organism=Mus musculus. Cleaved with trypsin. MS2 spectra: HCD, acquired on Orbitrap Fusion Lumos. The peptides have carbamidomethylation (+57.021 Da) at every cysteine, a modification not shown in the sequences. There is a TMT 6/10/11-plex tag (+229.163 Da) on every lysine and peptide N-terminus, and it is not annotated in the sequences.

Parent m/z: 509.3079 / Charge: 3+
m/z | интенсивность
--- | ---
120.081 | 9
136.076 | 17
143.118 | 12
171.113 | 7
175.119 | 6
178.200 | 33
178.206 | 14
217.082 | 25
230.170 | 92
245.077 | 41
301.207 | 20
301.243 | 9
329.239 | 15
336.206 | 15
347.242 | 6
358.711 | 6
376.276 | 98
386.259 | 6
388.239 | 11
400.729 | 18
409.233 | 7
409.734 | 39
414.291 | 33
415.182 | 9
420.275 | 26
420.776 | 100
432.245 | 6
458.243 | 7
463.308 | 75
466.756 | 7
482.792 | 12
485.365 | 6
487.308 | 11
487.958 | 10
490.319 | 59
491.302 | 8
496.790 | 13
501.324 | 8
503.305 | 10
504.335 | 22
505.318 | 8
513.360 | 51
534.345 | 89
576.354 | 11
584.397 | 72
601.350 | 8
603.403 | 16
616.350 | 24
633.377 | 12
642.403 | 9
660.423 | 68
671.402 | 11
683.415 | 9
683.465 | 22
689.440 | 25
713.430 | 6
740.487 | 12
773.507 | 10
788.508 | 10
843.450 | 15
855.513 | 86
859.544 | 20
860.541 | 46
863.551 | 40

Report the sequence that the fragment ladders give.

The precursor appears at m/z 509.3079 with charge 3+; its neutral mass is 1524.902 Da.

The y-ion series, read from the C-terminus, with a start of 19.018 (water plus a proton):
y1 376.276: +357.258 = K(+229.16)
y2 463.308: +87.032 = S
y3 534.345: +71.037 = A
y4 671.402: +137.057 = H
y6 843.450: +172.048 = possibly D + G (order not shown)
Gap from the last y ion to MH+: 682.46 = an open gap

The b series goes from the N-terminus, and its starting value is a proton (1.007):
b1 301.207: +300.200 = A with the terminal +229.16
b2 414.291: +113.084 = L/I
b3 513.360: +99.069 = V
b4 584.397: +71.037 = A
b5 683.465: +99.068 = V
b6 740.487: +57.022 = G
b7 855.513: +115.026 = D

The match is the peptide ALVAVGDHASK. Its calculated mass is 1524.903 Da. The mass differences alone cannot distinguish L from I.

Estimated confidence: high, 99%
What each peak is:
376.276 → y1
463.308 → y2
534.345 → y3
671.402 → y4
336.206 → y4 2+
843.450 → y6
301.207 → b1
414.291 → b2
513.360 → b3
584.397 → b4
683.465 → b5
740.487 → b6
855.513 → b7
496.790 → b8 2+
485.365 → a3
503.305 → parent-H2O 3+
230.170 → intact tag